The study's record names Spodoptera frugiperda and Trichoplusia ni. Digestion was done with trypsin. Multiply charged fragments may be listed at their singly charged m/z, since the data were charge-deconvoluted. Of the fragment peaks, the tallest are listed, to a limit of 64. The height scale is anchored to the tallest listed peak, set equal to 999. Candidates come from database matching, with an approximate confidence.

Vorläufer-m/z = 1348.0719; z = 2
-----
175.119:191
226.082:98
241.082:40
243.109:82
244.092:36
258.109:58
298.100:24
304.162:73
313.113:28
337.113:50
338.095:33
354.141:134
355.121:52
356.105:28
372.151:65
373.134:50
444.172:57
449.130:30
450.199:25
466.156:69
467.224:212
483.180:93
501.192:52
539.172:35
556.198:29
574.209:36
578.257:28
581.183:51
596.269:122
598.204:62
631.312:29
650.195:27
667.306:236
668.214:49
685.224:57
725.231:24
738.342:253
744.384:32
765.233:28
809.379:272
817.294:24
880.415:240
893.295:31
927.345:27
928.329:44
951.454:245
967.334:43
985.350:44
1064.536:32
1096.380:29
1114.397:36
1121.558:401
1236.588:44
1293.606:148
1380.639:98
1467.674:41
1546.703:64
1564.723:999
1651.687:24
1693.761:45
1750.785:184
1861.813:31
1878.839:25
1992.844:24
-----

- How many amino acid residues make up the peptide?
  The peptide has 26 residues.

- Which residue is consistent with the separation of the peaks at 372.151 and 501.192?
  Here the gap is 129.041, a match for glutamate (E) with its residue mass of 129.043.

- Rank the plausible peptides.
  ENQEDSNQGEPSSGDGLAAAAAEYER (prob. 0.99)

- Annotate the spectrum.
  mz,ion
175.119,y1+ +R
304.162,y2+ +E
467.224,y3+ +Y
596.269,y4+ +E
667.306,y5+ +A
738.342,y6+ +A
809.379,y7+ +A
880.415,y8+ +A
951.454,y9+ +A
1064.536,y10+ +L
1121.558,y11+ +G
1236.588,y12+ +D
1293.606,y13+ +G
1380.639,y14+ +S
1467.674,y15+ +S
1564.723,y16+ +P
1693.761,y17+ +E
1750.785,y18+ +G
1878.839,y19+ +Q
244.092,b2+ +EN
372.151,b3+ +Q
501.192,b4+ +E
817.294,b7+ +DSN
450.199,y3-NH3+
578.257,y4-H2O+
1546.703,y16-H2O+
1861.813,y19-NH3+
226.082,b2-H2O+
354.141,b3-H2O+
355.121,b3-NH3+
483.180,b4-H2O+
598.204,b5-H2O+
927.345,b8-H2O+
928.329,b8-NH3+
985.350,b9-NH3+
1114.397,b10-NH3+
243.109,internal NQ
258.109,internal QE
373.134,internal QED
444.172,internal PSSGD